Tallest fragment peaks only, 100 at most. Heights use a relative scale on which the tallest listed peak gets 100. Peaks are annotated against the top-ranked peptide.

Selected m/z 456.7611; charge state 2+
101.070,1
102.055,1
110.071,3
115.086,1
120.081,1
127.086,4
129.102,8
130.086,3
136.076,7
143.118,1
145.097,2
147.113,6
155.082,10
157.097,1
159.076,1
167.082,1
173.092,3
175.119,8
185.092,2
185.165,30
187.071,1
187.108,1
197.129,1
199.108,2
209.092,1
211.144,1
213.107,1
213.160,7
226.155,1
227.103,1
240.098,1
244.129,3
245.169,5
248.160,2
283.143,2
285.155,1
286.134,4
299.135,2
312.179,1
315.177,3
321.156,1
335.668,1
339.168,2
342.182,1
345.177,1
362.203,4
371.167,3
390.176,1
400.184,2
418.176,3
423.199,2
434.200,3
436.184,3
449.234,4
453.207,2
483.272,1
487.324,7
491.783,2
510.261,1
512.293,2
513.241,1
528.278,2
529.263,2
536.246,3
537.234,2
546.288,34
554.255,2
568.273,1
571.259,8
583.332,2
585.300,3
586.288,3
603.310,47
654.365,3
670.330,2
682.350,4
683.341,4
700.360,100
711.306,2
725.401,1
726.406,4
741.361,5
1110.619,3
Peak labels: 127.086 [internal-PG-CO] | 129.102 [y1-H2O] | 130.086 [y1-NH3] | 147.113 [y1] | 155.082 [internal-PG] | 157.097 [internal-PS-CO] | 167.082 [internal-PS-H2O] | 185.092 [internal-PS] | 185.165 [a2] | 211.144 [internal-LP] | 213.160 [b2] | 248.160 [y2] | 299.135 [internal-PSN] | 339.168 [internal-PGPS] | 345.177 [y3-NH3] | 362.203 [y3] | 400.184 [internal-PSNT] | 449.234 [y4] | 453.207 [internal-PGPSN] | 528.278 [y5-H2O] | 529.263 [y5-NH3] | 546.288 [y5] | 554.255 [internal-PGPSNT] | 585.300 [y6-H2O] | 586.288 [y6-NH3] | 603.310 [y6] | 682.350 [y7-H2O] | 683.341 [y7-NH3] | 700.360 [y7]
Assignment: VLPGPSNTK
Confidence in the match: almost certain
Alternatives: none
Modifications: none; Calculated monoisotopic mass: 911.5076 Da; Precursor error: +0.0 ppm; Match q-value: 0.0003; From protein: 6-phosphogluconate dehydrogenase, decarboxylating (g.11512, A0A1B6F0W7); Residues: 303-311; Neutral mass: 911.508 Da; Residues the ladder does not order: V1-L2
Another precursor seems to contribute: TAAVHSGDR [z=2] - 173.092 [b2] | 175.119 [y1] | 244.129 [b3] | 434.200 [y4] | 571.259 [y5] | 670.330 [y6] | 741.361 [y7]

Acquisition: Sample details: organism: Cuerna striata; material: spermatostyles (pooled from several males); extract: SDS-PAGE gel slice, in-gel tryptic digest; fraction: gel slice 2. The proteins underwent trypsin digestion. Instrument: Orbitrap Fusion Lumos.